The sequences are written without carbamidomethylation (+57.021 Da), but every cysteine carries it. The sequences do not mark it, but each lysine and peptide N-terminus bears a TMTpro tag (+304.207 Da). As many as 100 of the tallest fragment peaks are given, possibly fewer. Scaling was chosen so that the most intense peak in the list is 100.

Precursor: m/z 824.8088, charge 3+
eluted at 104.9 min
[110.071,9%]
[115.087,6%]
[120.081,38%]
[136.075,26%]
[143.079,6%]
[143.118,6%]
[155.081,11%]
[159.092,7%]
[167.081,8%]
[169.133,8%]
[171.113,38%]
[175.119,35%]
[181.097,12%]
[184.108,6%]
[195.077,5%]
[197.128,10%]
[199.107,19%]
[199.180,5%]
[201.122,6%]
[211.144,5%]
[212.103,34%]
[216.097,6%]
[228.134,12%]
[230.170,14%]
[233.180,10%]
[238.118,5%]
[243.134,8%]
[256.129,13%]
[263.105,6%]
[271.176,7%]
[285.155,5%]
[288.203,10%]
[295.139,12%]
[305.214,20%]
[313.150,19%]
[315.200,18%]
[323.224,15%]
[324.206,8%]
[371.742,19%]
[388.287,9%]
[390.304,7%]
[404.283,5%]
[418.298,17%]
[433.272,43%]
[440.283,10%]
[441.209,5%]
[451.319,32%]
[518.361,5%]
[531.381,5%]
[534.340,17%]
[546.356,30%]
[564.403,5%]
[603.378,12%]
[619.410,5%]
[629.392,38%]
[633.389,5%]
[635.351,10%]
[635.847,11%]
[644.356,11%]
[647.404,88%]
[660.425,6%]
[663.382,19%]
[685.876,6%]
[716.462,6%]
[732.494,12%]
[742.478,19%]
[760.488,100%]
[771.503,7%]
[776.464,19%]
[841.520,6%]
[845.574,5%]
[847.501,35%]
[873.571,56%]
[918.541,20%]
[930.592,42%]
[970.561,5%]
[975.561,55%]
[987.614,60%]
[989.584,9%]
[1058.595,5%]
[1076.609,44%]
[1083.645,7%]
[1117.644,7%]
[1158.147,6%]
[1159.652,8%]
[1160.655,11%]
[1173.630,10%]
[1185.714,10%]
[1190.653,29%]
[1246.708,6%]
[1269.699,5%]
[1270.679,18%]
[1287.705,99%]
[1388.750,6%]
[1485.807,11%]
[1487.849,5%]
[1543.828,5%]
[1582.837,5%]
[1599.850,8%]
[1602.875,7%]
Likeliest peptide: QLTLLGGPTPNTGAALEFVLR
How sure: 99%
Other candidates: none in contention
Mods: only the fixed ones
Molecular formula: C106[13C]7H187N27[15N]2O32
Backbone bonds with an ion: 19 of 20
Protein: Collagen alpha-3(VI) chain (COL6A3, P12111)
Observed mass: 2471.405 Da
Order not shown by the fragments: F18-V19
Peak assignments:
mz,ion
175.12,y1
288.20,y2
534.34,y4
663.38,y5
776.46,y6
847.50,y7
918.54,y8
975.56,y9
1076.61,y10
1190.65,y11
1287.71,y12
644.36,y12^2
1388.75,y13
1485.81,y14
1599.85,y16
433.27,b1
546.36,b2
647.40,b3
760.49,b4
873.57,b5
930.59,b6
987.61,b7
1185.71,b9
271.18,y2-NH3
1058.60,y10-H2O
1173.63,y11-NH3
1269.70,y12-H2O
1270.68,y12-NH3
635.35,y12-H2O^2
635.85,y12-NH3^2
685.88,y13-H2O^2
629.39,b3-H2O
742.48,b4-H2O
518.36,a2
619.41,a3
732.49,a4
845.57,a5
143.12,LG-CO internal
155.08,GP internal
171.11,LG internal
181.10,PT-H2O internal
184.11,PN-CO internal
199.11,PT internal
212.10,PN internal
216.10,NT internal
228.13,LGG internal
238.12,GPT-H2O internal
243.13,LE internal
256.13,GPT internal
295.14,TPN-H2O internal
313.15,TPN internal
441.21,PNTGA internal
120.08,imm(F)
305.21,intact tag

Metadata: Taxonomy: Homo sapiens. The proteins were cleaved with trypsin. The fragmentation method was HCD, and the measurements were made on Orbitrap Exploris 480.